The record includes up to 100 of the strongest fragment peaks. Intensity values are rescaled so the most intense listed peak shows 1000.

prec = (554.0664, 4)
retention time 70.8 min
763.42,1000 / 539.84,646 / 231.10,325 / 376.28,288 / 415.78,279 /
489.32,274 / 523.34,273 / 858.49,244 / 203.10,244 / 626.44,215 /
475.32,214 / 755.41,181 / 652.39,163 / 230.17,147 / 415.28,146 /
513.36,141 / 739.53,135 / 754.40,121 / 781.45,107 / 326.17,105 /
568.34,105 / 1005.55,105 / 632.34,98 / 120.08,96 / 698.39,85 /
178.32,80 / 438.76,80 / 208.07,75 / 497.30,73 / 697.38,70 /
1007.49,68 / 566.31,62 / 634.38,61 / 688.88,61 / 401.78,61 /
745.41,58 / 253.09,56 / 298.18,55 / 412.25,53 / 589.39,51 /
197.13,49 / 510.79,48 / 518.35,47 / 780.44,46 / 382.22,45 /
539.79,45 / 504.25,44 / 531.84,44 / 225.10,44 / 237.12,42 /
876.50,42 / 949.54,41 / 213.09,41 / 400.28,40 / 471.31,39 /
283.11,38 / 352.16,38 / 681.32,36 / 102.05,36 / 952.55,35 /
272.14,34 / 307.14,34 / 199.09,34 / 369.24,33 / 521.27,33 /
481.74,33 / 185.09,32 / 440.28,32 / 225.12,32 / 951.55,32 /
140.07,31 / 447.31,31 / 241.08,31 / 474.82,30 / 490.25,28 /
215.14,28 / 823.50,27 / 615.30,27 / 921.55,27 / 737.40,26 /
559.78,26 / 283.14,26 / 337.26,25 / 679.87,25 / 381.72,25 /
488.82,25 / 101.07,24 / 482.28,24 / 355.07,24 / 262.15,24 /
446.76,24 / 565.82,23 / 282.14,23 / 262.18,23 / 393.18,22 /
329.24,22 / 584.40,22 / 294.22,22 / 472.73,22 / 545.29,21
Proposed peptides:
- (+229.16)-VALLLLDQGAS(+79.97)PHAAAK(+229.16) (prob. 0.99)
PTMs: a TMT 6/10/11-plex tag on the N-terminus, phosphorylation on S11 and a TMT 6/10/11-plex tag on K17 | Formula: C91[13C]8H168N23[15N]2O29P | Calculated monoisotopic mass: 2212.2386 Da | Error: -1.0 ppm | Cleavages seen: 12 of 16 | Protein's organism: Mus musculus | Neutral mass: 2212.236 Da | Order taken from the database: D7-Q8, G9-S11, P12-H13
Interpreted peaks:
* 101.07 = imm. Q
* 230.17 = intact tag
* 329.24 = b1+
* 376.28 = y1+
* 400.28 = b2+
* 412.25 = y6++
* 446.76 = y7-H3PO4++
* 447.31 = y2+
* 482.28 = y8-H3PO4++
* 510.79 = y9-H3PO4++
* 513.36 = b3+
* 518.35 = y3+
* 559.78 = y9++
* 589.39 = y4+
* 615.30 = y10-NH3++
* 626.44 = b4+
* 632.34 = y11-H3PO4++
* 681.32 = y11++
* 688.88 = y12-H3PO4++
* 739.53 = b5+
* 745.41 = y13-H3PO4++
* 823.50 = y6+

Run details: The sample derives from Mus musculus. The sample: strain: C57BL/6J; material: quadriceps muscle; extract: TiO2 phosphopeptide enrichment (acetyl-lysine flow-through); sex: female; mixed groups: young, aged, aged + Corylin, pooled reference. The enzyme used for digestion was trypsin. The data come from Orbitrap Fusion Lumos.